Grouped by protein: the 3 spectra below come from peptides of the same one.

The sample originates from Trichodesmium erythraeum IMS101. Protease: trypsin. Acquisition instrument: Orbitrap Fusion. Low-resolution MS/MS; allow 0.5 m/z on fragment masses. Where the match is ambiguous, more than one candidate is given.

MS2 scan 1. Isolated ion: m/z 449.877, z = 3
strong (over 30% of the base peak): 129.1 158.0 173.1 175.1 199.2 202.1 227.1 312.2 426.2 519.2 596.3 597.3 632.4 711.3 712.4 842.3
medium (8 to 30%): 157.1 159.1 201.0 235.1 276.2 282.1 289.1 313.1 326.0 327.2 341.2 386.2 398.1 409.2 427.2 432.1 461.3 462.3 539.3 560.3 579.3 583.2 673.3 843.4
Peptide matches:
  M(ox)SASLMDGLNHR (high)
Peaks accounted for: 175.1 y1; 312.2 y2; 426.2 y3; 539.3 y4; 596.3 y5; 711.3 y6; 842.3 y7; 235.1 b2; 409.2 y3-NH3; 579.3 y5-NH3; 157.1 y1-H2O or y2^2; 427.2 y3 M+1; 597.3 y5 M+1; 712.4 y6 M+1; 843.4 y7 M+1

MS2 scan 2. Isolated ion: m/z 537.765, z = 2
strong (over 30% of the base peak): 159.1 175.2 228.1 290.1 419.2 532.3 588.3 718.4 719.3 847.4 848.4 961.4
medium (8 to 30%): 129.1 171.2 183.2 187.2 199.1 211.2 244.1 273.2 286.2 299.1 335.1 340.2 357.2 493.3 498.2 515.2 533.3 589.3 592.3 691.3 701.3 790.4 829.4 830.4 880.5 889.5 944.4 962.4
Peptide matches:
  LNEWLEDR (very high)
Peaks accounted for: 175.2 y1; 290.1 y2; 419.2 y3; 532.3 y4; 718.4 y5; 847.4 y6; 961.4 y7; 228.1 b2; 357.2 b3; 273.2 y2-NH3; 701.3 y5-NH3; 829.4 y6-H2O; 944.4 y7-NH3; 211.2 b2-NH3; 340.2 b3-NH3; 515.2 y4-NH3 or a4; 159.1 imm(W); 533.3 y4 M+1; 719.3 y5 M+1; 848.4 y6 M+1; 962.4 y7 M+1

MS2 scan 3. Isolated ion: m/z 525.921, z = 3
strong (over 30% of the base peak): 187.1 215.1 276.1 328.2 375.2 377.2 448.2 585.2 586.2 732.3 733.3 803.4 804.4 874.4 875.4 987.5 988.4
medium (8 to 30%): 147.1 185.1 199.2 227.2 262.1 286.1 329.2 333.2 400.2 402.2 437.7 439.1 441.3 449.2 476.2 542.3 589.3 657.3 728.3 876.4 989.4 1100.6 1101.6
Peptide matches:
  TC(cam)DVILAAFHDGEK (very high)
Peaks accounted for: 147.1 y1; 276.1 y2; 333.2 y3; 448.2 y4; 585.2 y5; 732.3 y6; 803.4 y7; 402.2 y7^2; 874.4 y8; 437.7 y8^2; 987.5 y9; 1100.6 y10; 439.1 y12^3; 262.1 b2; 377.2 b3; 476.2 b4; 589.3 b5; 542.3 y10-NH3^2 or y10-H2O^2; 449.2 y4 M+1; 586.2 y5 M+1; 804.4 y7 M+1; 988.4 y9 M+1

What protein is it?
Asparaginase (Tery_0258, Q119T2).

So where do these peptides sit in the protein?
MSASLMDGLNHR (78-89), LNEWLEDR (142-149), TCDVILAAFHDGEK (277-290).

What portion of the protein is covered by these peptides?
They account for 34 of the protein's 307 residues (11%).